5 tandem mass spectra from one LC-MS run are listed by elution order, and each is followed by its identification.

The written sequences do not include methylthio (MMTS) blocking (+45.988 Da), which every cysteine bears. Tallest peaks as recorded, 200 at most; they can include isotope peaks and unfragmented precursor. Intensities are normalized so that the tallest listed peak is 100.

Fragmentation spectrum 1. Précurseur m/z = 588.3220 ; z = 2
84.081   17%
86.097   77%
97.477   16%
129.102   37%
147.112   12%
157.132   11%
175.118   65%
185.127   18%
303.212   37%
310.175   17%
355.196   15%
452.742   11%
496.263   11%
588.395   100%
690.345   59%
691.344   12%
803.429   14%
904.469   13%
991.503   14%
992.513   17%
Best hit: LASTIGSQDKR 99%
Precursor error: -1.0 ppm
Intensity explained: 68%
From protein: GTP-binding protein RHB1 (RHB1, P25378)
Species: Saccharomyces cerevisiae
What each peak is: 175.118 (y1), 303.212 (y2), 690.345 (y6), 803.429 (y7), 904.469 (y8), 452.742 (y8(2+)), 991.503 (y9), 496.263 (y9(2+)), 185.127 (b2), 355.196 (b4-H2O), 157.132 (a2), 84.081 (immonium K-NH3), 86.097 (immonium L/I), 691.344 (y6 M+1), 992.513 (y9 M+1)

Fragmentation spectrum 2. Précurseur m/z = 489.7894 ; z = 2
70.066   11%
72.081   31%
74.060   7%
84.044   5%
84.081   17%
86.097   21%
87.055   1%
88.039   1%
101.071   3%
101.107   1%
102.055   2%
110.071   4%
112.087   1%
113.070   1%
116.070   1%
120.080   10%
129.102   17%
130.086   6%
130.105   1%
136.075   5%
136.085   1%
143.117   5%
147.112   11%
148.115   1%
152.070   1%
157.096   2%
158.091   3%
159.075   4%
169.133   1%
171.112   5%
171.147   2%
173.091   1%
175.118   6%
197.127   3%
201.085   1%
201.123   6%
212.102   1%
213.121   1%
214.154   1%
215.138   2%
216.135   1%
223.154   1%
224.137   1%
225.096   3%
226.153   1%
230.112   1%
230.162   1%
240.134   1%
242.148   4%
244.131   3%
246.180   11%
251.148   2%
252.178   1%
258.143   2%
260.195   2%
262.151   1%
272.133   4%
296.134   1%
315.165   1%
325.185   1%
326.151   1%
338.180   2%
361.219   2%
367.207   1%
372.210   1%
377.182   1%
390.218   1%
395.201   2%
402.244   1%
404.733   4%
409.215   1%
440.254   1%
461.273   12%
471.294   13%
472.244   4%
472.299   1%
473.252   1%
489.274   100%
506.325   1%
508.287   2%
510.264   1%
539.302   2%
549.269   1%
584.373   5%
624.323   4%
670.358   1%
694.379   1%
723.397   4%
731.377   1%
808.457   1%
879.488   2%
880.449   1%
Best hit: VASHIPNLK 99%
Precursor error: -1.6 ppm
Intensity explained: 44%
From protein: Protein translocation protein SEC63 (SEC63, P14906)
Species: Saccharomyces cerevisiae
What each peak is: 147.112 (y1), 260.195 (y2), 471.294 (y4), 584.373 (y5), 361.219 (y6(2+)), 808.457 (y7), 404.733 (y7(2+)), 440.254 (y8(2+)), 171.112 (b2), 258.143 (b3), 395.201 (b4), 508.287 (b5), 129.102 (y1-H2O), 130.086 (y1-NH3), 240.134 (b3-H2O), 143.117 (a2), 367.207 (a4), 159.075 (AS internal), 212.102 (PN internal), 223.154 (HI-CO internal), 225.096 (SH internal), 251.148 (HI internal), 296.134 (ASH internal), 325.185 (IPN internal), 338.180 (SHI internal), 409.215 (ASHI internal), 70.066 (immonium P), 72.081 (immonium V), 84.081 (immonium K-NH3), 86.097 (immonium L/I), 87.055 (immonium N), 101.107 (immonium K), 110.071 (immonium H), 130.105 (y1-H2O M+1), 148.115 (y1 M+1), 472.299 (y4 M+1)

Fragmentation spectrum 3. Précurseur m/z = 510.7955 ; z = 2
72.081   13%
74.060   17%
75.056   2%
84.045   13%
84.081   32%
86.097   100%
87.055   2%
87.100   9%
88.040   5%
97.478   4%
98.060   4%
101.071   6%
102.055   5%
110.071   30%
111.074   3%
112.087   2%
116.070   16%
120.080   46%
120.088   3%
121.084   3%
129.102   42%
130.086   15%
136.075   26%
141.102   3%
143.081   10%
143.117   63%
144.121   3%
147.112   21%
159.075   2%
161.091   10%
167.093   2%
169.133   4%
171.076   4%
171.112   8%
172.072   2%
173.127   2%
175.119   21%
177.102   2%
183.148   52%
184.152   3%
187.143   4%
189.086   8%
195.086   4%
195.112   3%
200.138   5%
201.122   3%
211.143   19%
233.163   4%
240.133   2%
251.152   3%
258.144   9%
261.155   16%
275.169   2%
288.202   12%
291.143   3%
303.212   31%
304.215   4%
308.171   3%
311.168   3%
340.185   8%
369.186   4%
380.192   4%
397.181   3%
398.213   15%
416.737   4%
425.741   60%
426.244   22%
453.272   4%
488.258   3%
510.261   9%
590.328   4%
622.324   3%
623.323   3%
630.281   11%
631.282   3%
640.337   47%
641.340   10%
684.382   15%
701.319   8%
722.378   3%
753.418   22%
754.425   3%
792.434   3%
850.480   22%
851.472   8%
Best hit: GIPIEIHNK 99%
Precursor error: +0.1 ppm
Intensity explained: 63%
From protein: DNA topoisomerase 2 (TOP2, P06786)
Species: Saccharomyces cerevisiae
What each peak is: 147.112 (y1), 261.155 (y2), 398.213 (y3), 640.337 (y5), 753.418 (y6), 850.480 (y7), 425.741 (y7(2+)), 171.112 (b2), 129.102 (y1-H2O), 130.086 (y1-NH3), 622.324 (y5-H2O), 416.737 (y7-H2O(2+)), 143.117 (a2), 183.148 (IP-CO internal), 211.143 (IP internal), 340.185 (PIE internal), 380.192 (EIH internal), 453.272 (IPIE internal), 590.328 (PIEIH internal), 84.045 (immonium E-H2O), 84.081 (immonium K-NH3), 86.097 (immonium L/I), 87.055 (immonium N), 102.055 (immonium E), 110.071 (immonium H), 87.100 (immonium L/I M+1), 111.074 (immonium H M+1), 144.121 (a2 M+1), 184.152 (IP-CO internal M+1), 426.244 (y7(2+) M+1), 641.340 (y5 M+1), 754.425 (y6 M+1)

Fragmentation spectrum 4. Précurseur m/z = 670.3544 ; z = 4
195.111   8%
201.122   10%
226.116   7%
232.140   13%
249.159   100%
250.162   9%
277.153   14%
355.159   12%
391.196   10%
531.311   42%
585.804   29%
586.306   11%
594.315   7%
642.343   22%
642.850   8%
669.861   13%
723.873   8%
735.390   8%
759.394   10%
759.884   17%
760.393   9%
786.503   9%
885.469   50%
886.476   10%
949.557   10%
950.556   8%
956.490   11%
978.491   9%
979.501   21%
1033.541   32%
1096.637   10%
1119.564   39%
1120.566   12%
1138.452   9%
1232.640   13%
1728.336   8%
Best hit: IYPPPHSLLQYHLYAPEQPSSLK 90%
Precursor error: -0.7 ppm
Intensity explained: 61%
From protein: PAN2-PAN3 deadenylation complex subunit PAN3 (PAN3, P36102)
Species: Saccharomyces cerevisiae
What each peak is: 531.311 (y5), 885.469 (y8), 956.490 (y9), 1119.564 (y10), 1232.640 (y11), 277.153 (b2), 723.873 (b12(2+)), 642.343 (y6-NH3), 978.491 (y17-H2O(2+)), 249.159 (a2), 195.111 (PP internal), 201.122 (SL internal), 226.116 (QP internal), 355.159 (PEQ internal), 250.162 (a2 M+1), 886.476 (y8 M+1), 1120.566 (y10 M+1)

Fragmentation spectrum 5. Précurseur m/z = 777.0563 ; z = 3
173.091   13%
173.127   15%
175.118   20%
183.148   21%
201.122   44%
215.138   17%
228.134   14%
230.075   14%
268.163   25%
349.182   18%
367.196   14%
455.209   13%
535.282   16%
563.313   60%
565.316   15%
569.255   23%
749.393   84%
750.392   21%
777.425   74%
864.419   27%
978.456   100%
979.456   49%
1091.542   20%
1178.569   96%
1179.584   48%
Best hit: ATLPLEDNPSISINDWTISSR 90%
Precursor error: -5.4 ppm
Intensity explained: 78%
From protein: Type 2A phosphatase activator TIP41 (TIP41, Q12199)
Species: Saccharomyces cerevisiae
What each peak is: 175.118 (y1), 349.182 (y3), 563.313 (y5), 749.393 (y6), 864.419 (y7), 978.456 (y8), 1091.542 (y9), 1178.569 (y10), 173.091 (b2), 268.163 (b3-H2O), 173.127 (SI-CO internal), 201.122 (SI internal), 215.138 (TL internal), 228.134 (IN internal), 230.075 (DN internal), 455.209 (PLED internal), 569.255 (PLEDN internal), 750.392 (y6 M+1), 979.456 (y8 M+1)

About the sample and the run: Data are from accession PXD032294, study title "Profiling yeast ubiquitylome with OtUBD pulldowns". The sample is from Saccharomyces cerevisiae. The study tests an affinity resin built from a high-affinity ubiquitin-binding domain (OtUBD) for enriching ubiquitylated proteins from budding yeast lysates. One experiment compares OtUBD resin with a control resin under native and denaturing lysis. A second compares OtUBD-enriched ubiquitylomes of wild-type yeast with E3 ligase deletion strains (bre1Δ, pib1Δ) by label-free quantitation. Experimental condition: material: whole cell lysate, affinity pulldown eluate; medium: YPD; time: mid-exponential phase. Proteins were cut into peptides with trypsin. Mass spectrometer used: Q Exactive.